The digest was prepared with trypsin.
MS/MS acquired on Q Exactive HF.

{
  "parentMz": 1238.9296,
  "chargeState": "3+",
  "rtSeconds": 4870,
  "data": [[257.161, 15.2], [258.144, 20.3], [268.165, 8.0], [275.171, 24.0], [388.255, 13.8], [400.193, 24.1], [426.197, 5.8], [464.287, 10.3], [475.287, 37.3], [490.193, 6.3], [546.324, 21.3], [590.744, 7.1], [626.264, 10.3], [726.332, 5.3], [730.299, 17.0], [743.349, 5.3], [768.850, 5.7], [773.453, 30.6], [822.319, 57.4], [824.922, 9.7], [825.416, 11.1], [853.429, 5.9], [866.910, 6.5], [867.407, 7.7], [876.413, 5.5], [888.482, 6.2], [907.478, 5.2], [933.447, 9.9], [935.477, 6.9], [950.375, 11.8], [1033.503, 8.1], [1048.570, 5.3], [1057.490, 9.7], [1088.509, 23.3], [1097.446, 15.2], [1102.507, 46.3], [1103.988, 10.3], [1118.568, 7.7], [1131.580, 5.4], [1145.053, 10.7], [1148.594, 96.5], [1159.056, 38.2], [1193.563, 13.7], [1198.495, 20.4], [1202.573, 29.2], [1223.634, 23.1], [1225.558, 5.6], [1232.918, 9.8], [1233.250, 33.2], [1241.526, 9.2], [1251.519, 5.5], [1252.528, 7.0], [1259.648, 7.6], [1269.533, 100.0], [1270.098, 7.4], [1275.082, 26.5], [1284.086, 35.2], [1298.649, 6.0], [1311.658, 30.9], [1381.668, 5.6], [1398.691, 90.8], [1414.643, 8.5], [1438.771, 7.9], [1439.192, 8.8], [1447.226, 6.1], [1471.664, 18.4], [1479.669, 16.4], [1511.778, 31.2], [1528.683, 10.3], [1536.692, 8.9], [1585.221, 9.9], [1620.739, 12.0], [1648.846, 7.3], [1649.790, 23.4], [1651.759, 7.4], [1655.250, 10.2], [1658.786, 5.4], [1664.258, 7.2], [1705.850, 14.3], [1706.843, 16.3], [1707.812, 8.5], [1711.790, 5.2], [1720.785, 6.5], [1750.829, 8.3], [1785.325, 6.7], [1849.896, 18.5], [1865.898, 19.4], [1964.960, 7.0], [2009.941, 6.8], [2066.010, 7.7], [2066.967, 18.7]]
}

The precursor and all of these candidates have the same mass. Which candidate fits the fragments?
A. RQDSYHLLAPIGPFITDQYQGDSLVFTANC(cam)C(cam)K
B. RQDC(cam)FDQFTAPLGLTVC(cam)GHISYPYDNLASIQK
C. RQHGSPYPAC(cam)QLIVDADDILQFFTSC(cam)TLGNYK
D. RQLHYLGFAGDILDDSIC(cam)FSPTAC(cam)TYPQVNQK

B

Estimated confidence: 0.99
Fragment annotation: y2 = 275.17 | y3 = 388.26 | y4 = 475.29 | y5 = 546.32 | y7 = 773.45 | y8 = 888.48 | y10 = 1148.59 | y11 = 1311.66 | y12 = 1398.69 | y13 = 1511.78 | y14 = 1648.85 | y14++ = 824.92 | y15 = 1705.85 | y15++ = 853.43 | y16 = 1865.90 | y16++ = 933.45 | y17 = 1964.96 | y18 = 2066.01 | y18++ = 1033.50 | y20++ = 1118.57 | y22++ = 1223.63 | y26++ = 1447.23 | b3 = 400.19 | b6 = 822.32 | b7 = 950.38 | b8 = 1097.45 | b9 = 1198.50 | b10 = 1269.53 | b12 = 1479.67 | b13 = 1536.69 | b13++ = 768.85 | b14 = 1649.79 | b15 = 1750.83 | b16 = 1849.90 | b17 = 2009.94 | b18 = 2066.97 | b19++ = 1102.51 | b20++ = 1159.06 | b21++ = 1202.57 | b22++ = 1284.09 | b25++ = 1471.66 | b26++ = 1528.68 | b27++ = 1585.22 | b28++ = 1620.74 | b29++ = 1664.26 | b30++ = 1720.79 | y2-H2O = 257.16 | y2-NH3 = 258.14 | y10-NH3 = 1131.58 | y12-NH3 = 1381.67 | b9-H2O++ = 590.74 | b10-H2O = 1251.52 | b10-H2O++ = 626.26 | b15-H2O++ = 866.91 | b15-NH3++ = 867.41 | b21-H2O++ = 1193.56 | b22-H2O++ = 1275.08 | b29-H2O++ = 1655.25 | b30-H2O++ = 1711.79 | prec-H2O+++ = 1232.92 | prec-NH3+++ = 1233.25 | PLG internal = 268.17 | PYDN internal = 490.19 | y14++ isotope = 825.42 | b10-H2O isotope = 1252.53 | y15 isotope = 1706.84